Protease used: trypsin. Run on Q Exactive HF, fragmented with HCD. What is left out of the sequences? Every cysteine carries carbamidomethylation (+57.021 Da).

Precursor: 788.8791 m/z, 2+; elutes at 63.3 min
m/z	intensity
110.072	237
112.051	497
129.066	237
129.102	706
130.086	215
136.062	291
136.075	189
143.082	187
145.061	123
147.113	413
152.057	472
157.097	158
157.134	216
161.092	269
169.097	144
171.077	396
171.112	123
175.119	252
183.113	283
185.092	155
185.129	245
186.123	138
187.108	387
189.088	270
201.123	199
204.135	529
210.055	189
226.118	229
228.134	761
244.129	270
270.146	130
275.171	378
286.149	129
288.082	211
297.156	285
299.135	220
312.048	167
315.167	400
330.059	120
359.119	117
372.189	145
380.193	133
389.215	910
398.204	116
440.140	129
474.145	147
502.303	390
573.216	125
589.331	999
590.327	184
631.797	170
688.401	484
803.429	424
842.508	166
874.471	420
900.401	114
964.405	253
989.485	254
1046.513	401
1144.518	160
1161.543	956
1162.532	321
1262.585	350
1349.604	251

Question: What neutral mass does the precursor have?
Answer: Using (m/z − 1.00728) × 2, the mass is 1575.744 Da.

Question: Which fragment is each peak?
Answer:
- y1, 147.113
- y2, 204.135
- y3, 275.171
- y4, 389.215
- y5, 502.303
- y6, 589.331
- y7, 688.401
- y8, 803.429
- y9, 874.471
- y10, 989.485
- y11, 1046.513
- y12, 1161.543
- y13, 1262.585
- y13^2, 631.797
- b2, 129.066
- b3, 228.134
- b4, 315.167
- y1-H2O, 129.102
- y1-NH3, 130.086
- y2-H2O, 186.123
- y2-NH3, 187.108
- y4-NH3, 372.189
- y12-NH3, 1144.518
- b4-H2O, 297.156
- b5-H2O, 398.204
- int(GV), 157.097
- int(ST-CO), 161.092
- int(ST-H2O), 171.077
- int(SL-H2O), 183.113
- int(ST), 189.088
- int(SL), 201.123
- int(GVS-H2O), 226.118
- int(GVS), 244.129
- int(N[+0.9840]GD), 288.082
- int(N[+0.9840]GDA), 359.119

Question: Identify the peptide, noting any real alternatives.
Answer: AGVSTN[+0.9840]GDADVSLNAGK, 99%

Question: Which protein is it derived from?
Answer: SAM50-like protein gop-3 (gop-3, P46576, Caenorhabditis elegans), residues 107 to 123.

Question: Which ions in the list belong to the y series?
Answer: y1, y2, y3, y4, y5, y6, y7, y8, y9, y10, y11, y12 and y13.

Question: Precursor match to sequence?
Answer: Calculated m/z 788.8761 implies an error of +3.8 ppm.